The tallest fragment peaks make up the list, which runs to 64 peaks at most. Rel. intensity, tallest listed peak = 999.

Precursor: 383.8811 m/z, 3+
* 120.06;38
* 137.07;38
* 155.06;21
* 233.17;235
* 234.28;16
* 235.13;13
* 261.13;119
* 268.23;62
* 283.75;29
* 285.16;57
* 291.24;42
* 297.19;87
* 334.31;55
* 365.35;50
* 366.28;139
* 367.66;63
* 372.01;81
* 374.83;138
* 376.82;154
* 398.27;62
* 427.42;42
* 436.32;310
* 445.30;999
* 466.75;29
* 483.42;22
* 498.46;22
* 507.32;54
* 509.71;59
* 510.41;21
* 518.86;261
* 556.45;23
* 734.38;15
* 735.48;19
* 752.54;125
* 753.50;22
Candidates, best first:
1. LFHPVHTYK(+8), 99%
Modifications: a heavy SILAC label on K9
Monoisotopic mass: 1148.6222 Da
Mass error: -0.6 ppm
Intensity explained: 75%
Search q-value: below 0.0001
Protein: Nicotinate phosphoribosyltransferase (nadC, A0A0H3K9A0)
Position in protein: 394-402
Taxon: Staphylococcus aureus
Neutral mass: 1148.621 Da
Residues the ladder does not order: P4-V5, T7-Y8
Peak labels: 120.06 imm. F; 137.07 y1-H2O+; 155.06 y1+; 233.17 a2+; 261.13 b2+; 297.19 y7+++ or b5++; 366.28 b6++; 376.82 y6++; 398.27 b3+; 436.32 y7-H2O++; 445.30 y7++; 498.46 b8++; 518.86 y8++; 556.45 y4+; 752.54 y6+; 753.50 y6+ 13C

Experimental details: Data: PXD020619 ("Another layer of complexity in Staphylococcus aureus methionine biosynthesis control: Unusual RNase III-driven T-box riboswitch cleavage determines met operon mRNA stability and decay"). Sample: Staphylococcus aureus subsp. aureus str. Newman. Experimental condition: strain: Newman; material: cells; medium: chemically defined medium without methionine; treatment: methionine addition after methionine deprivation; dose: 10 mM methionine. Digestion protease: trypsin. Low-resolution MS/MS; allow 0.5 m/z on fragment masses.